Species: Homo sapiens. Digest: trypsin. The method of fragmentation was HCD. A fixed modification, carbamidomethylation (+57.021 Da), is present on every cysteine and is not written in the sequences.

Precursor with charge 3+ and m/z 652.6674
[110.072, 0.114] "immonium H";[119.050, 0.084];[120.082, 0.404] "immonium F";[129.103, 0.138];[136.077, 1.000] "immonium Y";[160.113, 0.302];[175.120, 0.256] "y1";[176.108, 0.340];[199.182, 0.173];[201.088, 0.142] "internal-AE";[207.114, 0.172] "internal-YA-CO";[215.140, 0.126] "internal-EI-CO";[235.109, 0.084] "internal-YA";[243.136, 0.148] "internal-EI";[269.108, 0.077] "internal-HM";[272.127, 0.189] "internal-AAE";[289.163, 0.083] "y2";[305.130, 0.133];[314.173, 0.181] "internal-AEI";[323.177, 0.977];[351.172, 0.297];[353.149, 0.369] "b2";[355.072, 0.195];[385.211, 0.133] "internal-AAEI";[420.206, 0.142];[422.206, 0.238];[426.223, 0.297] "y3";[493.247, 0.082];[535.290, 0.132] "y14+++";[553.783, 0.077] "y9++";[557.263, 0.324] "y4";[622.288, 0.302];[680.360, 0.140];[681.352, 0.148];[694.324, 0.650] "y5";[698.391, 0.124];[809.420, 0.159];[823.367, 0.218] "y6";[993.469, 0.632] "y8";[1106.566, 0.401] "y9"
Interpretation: [+42.0106]-FYAAEIILGLEHMHNR (99%)
Modified residues: acetylation on the N-terminus
Molecular formula: C89H134N24O24S
Theoretical neutral mass: 1954.9724 Da
Matched intensity: 61%
Bonds covered: 9 of 15
Protein match: Beta-adrenergic receptor kinase 1 (GRK2, P25098)
Location: 296-311
Organism: Homo sapiens